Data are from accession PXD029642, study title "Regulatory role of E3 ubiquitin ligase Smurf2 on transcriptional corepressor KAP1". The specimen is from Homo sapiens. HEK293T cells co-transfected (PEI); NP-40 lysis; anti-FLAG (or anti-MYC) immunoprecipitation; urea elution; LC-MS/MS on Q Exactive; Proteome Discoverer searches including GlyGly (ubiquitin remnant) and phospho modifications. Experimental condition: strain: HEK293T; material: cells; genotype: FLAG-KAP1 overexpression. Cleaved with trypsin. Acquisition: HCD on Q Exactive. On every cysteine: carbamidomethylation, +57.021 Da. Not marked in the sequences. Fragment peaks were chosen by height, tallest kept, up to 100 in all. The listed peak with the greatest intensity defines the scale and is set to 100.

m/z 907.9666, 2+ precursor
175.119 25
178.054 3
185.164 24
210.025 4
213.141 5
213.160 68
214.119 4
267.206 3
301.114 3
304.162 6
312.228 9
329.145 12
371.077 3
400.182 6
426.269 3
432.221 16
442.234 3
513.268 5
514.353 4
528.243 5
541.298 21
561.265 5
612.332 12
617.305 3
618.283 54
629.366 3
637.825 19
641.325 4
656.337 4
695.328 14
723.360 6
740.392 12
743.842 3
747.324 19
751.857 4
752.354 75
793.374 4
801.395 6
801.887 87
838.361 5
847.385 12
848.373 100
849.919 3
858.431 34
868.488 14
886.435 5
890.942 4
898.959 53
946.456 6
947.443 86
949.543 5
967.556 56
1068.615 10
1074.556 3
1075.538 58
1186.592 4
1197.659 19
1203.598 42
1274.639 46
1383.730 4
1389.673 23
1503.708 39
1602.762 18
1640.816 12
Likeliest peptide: VLVNDAQKVTEGQ[Deamidated]QER - 98%
Modifications: deamidation on Q13 | Formula: C75H127N23O29 | Theoretical neutral mass: 1813.9170 Da | Matched intensity: 92% | Bonds covered: 15 of 15 | Protein match: Transcription intermediary factor 1-beta (TRIM28, Q13263) | Organism: Homo sapiens | Precursor neutral mass: 1813.919 Da
Fragment annotation: y1 at 175.12, a2 at 185.16, b2 at 213.16, internal VN at 214.12, internal NDA at 301.11, y2 at 304.16, b3 at 312.23, internal VND at 329.15, internal VNDA at 400.18, b4 at 426.27, y3 at 432.22, b5 at 541.30, y4 at 561.27, b6 at 612.33, y5 at 618.28, y11++ at 637.83, y12++ at 695.33, b7-NH3 at 723.36, b7 at 740.39, y13-NH3++ at 743.84, y6 at 747.32, y13++ at 752.35, y14-NH3++ at 793.37, y14++ at 801.89, y7 at 848.37, y15-NH3++ at 849.92, y15++ at 858.43, b8 at 868.49, precursor-H2O++ at 898.96, y8 at 947.44, b9-H2O at 949.54, b9 at 967.56, b10 at 1068.62, y9 at 1075.54, b11 at 1197.66, y10 at 1203.60, y11 at 1274.64, b13 at 1383.73, y12 at 1389.67, y13 at 1503.71, y14 at 1602.76, b15 at 1640.82